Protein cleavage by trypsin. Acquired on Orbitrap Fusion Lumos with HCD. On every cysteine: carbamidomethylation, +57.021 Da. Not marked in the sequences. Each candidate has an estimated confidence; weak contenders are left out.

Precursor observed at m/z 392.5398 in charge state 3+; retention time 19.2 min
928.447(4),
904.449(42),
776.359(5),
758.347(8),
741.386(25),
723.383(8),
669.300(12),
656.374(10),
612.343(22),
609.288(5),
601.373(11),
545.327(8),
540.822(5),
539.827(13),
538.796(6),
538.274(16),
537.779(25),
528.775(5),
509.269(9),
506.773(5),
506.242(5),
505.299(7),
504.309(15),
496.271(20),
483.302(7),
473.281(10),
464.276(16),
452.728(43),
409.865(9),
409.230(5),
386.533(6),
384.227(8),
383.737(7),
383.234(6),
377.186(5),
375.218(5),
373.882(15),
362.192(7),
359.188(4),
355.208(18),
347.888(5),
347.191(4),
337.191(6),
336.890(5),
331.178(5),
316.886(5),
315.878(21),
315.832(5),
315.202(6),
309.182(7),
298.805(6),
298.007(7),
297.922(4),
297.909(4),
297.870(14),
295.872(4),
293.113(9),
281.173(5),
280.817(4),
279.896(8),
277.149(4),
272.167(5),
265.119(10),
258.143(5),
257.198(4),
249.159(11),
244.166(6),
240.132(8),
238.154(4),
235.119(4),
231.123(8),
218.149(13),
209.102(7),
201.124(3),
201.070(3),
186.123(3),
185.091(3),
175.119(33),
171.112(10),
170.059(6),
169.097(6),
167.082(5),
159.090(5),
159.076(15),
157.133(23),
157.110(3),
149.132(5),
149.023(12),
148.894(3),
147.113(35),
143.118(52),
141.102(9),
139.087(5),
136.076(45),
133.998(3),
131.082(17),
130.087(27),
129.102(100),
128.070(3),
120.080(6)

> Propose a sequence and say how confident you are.
TGIYEEKHAK, probability 0.99

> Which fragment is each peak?
129.102 (y1-H2O), 136.076 (immonium Y), 452.728 (y7 2+), 904.449 (y7), 147.113 (y1), 130.087 (y1-NH3), 537.779 (y9 2+), 741.386 (y6), 612.343 (y5), 355.208 (y3), 131.082 (a2), 159.076 (b2), 218.149 (y2), 509.269 (y8 2+), 362.192 (y6-H2O 2+), 483.302 (y4), 244.166 (a3), 386.533 (p-H2O 3+), 528.775 (y9-H2O 2+), 506.242 (b9-H2O 2+), 201.124 (y2-NH3)

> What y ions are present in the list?
y1, y2, y3, y4, y5, y6, y7, y8 and y9.

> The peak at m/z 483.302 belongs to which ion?
m/z 483.302: y4, the last 4 residues (KHAK), charge 1+.